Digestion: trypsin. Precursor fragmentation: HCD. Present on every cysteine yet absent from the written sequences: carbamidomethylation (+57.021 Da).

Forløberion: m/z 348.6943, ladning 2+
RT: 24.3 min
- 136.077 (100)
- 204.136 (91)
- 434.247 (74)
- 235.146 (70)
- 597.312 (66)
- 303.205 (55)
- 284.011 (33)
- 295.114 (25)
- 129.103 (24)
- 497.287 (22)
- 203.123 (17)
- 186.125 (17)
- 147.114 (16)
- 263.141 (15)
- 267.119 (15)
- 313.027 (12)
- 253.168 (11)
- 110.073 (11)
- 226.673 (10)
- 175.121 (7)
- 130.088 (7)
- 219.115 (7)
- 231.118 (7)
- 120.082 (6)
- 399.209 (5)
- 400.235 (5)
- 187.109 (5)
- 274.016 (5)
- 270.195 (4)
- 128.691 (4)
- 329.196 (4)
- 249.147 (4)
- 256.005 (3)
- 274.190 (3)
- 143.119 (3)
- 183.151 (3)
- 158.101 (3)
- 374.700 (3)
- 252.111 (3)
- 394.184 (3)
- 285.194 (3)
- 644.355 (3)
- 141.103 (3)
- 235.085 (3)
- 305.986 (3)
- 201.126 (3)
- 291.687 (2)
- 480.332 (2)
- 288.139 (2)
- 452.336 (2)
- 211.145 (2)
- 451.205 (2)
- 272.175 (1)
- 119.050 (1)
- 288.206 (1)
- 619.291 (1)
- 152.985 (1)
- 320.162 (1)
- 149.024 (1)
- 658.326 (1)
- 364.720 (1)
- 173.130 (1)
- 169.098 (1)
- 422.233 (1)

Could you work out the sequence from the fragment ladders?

A precursor at m/z 348.6943 with charge 2+ means a neutral mass of 695.374 Da.

y ladder as read from the C-terminus, with water plus a proton (19.018) as the base:
y1 147.114: +128.096 = K
y2 204.136: +57.022 = G
y3 303.205: +99.069 = V
y4 434.247: +131.042 = M
y5 597.312: +163.065 = Y
MH+ exceeds the last y ion by 99.07, corresponding to V

b series, reading in from the N-terminus, initial value a proton (1.007):
b2 263.141: +262.134 = perhaps V + Y (order unknown)
b3 394.184: +131.043 = M
From the last b ion up to MH+ less water: 284.19 = perhaps K + R (order unknown)

Match = VYMVGK, mass (calc.) = 695.368 Da.

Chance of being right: 98%
What each peak is:
y1-H2O	129.103
y1-NH3	130.088
imm. Y	136.077
y1	147.114
y2-H2O	186.125
y2-NH3	187.109
int. MV-CO	203.123
y2	204.136
int. MV	231.118
a2	235.146
b2	263.141
int. YM-CO	267.119
y3-H2O	285.194
int. MVG	288.139
int. YM	295.114
y3	303.205
b3	394.184
y4	434.247
int. YMVG	451.205
y5	597.312